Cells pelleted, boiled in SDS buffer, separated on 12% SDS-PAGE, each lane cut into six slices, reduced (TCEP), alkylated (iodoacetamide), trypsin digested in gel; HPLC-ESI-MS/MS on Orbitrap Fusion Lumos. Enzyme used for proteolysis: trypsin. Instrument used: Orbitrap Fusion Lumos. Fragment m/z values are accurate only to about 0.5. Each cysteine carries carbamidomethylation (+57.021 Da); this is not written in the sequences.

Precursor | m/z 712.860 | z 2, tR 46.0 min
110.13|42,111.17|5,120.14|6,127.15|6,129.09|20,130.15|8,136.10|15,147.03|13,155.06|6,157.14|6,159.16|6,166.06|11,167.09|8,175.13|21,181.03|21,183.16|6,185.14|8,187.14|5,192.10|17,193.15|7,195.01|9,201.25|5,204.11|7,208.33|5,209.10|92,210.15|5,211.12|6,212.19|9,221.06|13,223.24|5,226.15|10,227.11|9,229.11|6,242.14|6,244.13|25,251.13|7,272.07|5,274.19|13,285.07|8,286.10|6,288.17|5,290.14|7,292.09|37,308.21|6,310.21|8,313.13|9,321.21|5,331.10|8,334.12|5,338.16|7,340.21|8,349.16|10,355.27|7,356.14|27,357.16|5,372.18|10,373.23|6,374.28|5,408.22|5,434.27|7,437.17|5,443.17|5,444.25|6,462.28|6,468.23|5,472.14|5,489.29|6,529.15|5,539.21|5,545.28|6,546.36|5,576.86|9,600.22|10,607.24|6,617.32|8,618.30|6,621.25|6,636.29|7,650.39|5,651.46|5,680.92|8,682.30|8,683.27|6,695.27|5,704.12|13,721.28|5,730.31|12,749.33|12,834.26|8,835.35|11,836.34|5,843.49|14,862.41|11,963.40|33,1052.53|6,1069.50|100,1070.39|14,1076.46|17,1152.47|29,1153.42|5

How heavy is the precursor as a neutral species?
Using (m/z − 1.00728) × 2, the mass is 1423.705 Da.

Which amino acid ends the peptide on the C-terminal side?
R, arginine.

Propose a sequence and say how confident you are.
1. AHM(+15.99)PEILQWQR | 0.99

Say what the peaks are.
1069.50 [y8], 209.10 [b2], 110.13 [imm(H)], 292.09 [b5²⁺], 356.14 [b3], 175.13 [y1], 181.03 [a2], 192.10 [b2-NH3], 1070.39 [y8 iso1], 843.49 [y6], 704.12 [precursor-H2O²⁺], 730.31 [y5], 617.32 [y4], 338.16 [b3-H2O], 1052.53 [y8-NH3], 489.29 [y3], 157.14 [y1-H2O], 159.16 [imm(W)], 695.27 [b6], 357.16 [b3 iso1]

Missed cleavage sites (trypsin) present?
No missed sites.

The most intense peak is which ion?
The signal at m/z 1069.50 corresponds to y8, namely the last 8 residues (PEILQWQR), charge 1+.

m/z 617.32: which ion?
The peak at m/z 617.32 belongs to y4, i.e. the last 4 residues (QWQR), charge 1+.

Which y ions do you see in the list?
y1, y3, y4, y5, y6 and y8.